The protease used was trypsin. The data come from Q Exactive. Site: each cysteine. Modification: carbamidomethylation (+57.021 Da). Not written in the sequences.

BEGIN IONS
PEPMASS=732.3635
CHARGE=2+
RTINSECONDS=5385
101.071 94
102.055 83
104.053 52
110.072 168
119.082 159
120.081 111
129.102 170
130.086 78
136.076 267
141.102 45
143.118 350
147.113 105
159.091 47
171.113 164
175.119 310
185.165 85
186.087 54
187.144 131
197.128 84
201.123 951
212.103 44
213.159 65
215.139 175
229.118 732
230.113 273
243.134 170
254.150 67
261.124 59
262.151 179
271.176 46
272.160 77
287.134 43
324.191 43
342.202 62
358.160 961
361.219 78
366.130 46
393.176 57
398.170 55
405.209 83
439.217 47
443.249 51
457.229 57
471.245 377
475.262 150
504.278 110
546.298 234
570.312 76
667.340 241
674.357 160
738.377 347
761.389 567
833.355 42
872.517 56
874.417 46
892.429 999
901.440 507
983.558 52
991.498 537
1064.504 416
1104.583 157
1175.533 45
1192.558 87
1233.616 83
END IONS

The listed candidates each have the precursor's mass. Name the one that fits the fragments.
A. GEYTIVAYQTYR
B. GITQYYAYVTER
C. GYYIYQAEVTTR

The peptide is GITQYYAYVTER (B). b and y ion matches: 1 for A, 10 for B and 1 for C.

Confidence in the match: 0.99
Marked peaks: 175.119 is y1, 405.209 is y3, 504.278 is y4, 667.340 is y5, 738.377 is y6, 901.440 is y7, 1064.504 is y8, 1192.558 is y9, 171.113 is b2, 272.160 is b3, 287.134 is y2-NH3, 1175.533 is y9-NH3, 254.150 is b3-H2O, 143.118 is a2, 393.176 is int TQY, 398.170 is int YYA, 101.071 is Imm-Q, 102.055 is Imm-E, 136.076 is Imm-Y